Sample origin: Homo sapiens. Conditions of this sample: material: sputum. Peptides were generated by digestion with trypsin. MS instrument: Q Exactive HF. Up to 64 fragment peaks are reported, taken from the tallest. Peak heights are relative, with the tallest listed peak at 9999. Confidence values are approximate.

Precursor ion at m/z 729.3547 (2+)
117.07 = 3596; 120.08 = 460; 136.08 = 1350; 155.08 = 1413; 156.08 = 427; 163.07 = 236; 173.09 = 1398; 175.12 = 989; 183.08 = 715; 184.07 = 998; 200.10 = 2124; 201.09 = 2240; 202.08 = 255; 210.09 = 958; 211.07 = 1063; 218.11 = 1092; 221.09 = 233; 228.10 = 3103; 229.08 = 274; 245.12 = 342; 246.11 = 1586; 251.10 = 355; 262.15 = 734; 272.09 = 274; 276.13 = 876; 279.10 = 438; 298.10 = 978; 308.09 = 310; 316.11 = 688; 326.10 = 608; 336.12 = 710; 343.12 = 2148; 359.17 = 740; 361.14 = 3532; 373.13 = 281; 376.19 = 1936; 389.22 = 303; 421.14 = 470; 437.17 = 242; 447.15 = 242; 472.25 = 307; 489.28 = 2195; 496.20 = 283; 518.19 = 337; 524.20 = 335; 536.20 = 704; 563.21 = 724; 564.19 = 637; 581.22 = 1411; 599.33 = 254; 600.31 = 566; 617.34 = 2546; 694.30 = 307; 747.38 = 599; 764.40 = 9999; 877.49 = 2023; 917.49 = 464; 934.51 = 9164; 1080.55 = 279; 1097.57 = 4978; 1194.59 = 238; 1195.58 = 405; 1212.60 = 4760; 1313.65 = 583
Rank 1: (+57.02)-STDYGIFQINSR
Confidence: 80%
Observed mass: 1456.695 Da
Explained peaks: 764.40 = y6; 934.51 = y8; 1097.57 = y9; 1212.60 = y10; 117.07 = a1; 361.14 = b3; 228.10 = b2-H2O; 617.34 = y5; 489.28 = y4; 343.12 = b3-H2O; 877.49 = y7; 376.19 = y3; 246.11 = b2; 581.22 = b5; 136.08 = Imm-Y; 218.11 = a2; 184.07 = int NS-H2O; 175.12 = y1; 276.13 = int FQ; 359.17 = y3-NH3; 262.15 = y2; 563.21 = b5-H2O; 336.12 = int DYG; 747.38 = y6-NH3; 1313.65 = y11; 600.31 = y5-NH3; 917.49 = y8-NH3; 120.08 = Imm-F; 279.10 = int DY; 1195.58 = y10-NH3; 251.10 = int DY-CO; 245.12 = y2-NH3; 524.20 = b4; 472.25 = y4-NH3; 694.30 = b6; 389.22 = int IFQ; 496.20 = a4; 1080.55 = y9-NH3; 202.08 = int NS; 599.33 = y5-H2O; 437.17 = int TDYG; 1194.59 = y10-H2O; 221.09 = int YG